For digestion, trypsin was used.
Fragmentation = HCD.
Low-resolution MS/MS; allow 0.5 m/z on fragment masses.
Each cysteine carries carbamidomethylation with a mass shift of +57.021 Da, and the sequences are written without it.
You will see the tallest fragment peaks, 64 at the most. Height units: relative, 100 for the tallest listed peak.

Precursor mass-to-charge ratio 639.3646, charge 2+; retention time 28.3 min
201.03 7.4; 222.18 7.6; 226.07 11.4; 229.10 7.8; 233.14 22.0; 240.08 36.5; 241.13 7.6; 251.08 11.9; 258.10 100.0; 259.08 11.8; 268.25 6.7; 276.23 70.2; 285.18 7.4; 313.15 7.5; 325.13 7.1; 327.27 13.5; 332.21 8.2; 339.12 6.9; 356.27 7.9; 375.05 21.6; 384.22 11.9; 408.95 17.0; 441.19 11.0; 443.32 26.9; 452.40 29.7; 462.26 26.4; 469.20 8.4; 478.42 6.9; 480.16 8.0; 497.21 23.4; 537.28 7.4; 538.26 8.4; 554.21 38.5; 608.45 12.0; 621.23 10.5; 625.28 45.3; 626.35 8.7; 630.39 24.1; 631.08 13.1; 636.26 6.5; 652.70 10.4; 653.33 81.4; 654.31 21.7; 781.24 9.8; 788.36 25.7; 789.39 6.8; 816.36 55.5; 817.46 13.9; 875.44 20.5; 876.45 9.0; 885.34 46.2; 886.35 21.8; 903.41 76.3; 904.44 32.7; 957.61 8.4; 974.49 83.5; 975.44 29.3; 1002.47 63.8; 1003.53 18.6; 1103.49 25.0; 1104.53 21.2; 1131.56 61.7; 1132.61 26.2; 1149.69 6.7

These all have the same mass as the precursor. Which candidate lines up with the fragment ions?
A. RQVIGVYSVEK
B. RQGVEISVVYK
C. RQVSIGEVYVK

Option A, RQVIGVYSVEK. Matched b and y ions stand at 18 for A, 6 for B and 5 for C.

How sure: 99%
Ion assignments: 258.10 = y2-H2O | 268.25 = b2-NH3 | 276.23 = y2 | 285.18 = b2 | 313.15 = y5^2+ | 327.27 = b6^2+ | 356.27 = a3 | 375.05 = y3 | 384.22 = b3 | 452.40 = b8^2+ | 462.26 = y4 | 469.20 = a4 | 480.16 = b4-NH3 | 497.21 = b4 | 537.28 = b5-NH3 | 554.21 = b5 | 625.28 = y5 | 626.35 = y5 isotope | 630.39 = precursor-H2O^2+ | 636.26 = b6-NH3 | 653.33 = b6 | 654.31 = b6 isotope | 781.24 = y7 | 788.36 = a7 | 816.36 = b7 | 817.46 = b7 isotope | 875.44 = a8 | 885.34 = b8-H2O | 903.41 = b8 | 904.44 = b8 isotope | 1002.47 = b9 | 1003.53 = b9 isotope | 1103.49 = y10-H2O or a10 | 1131.56 = b10 | 1132.61 = b10 isotope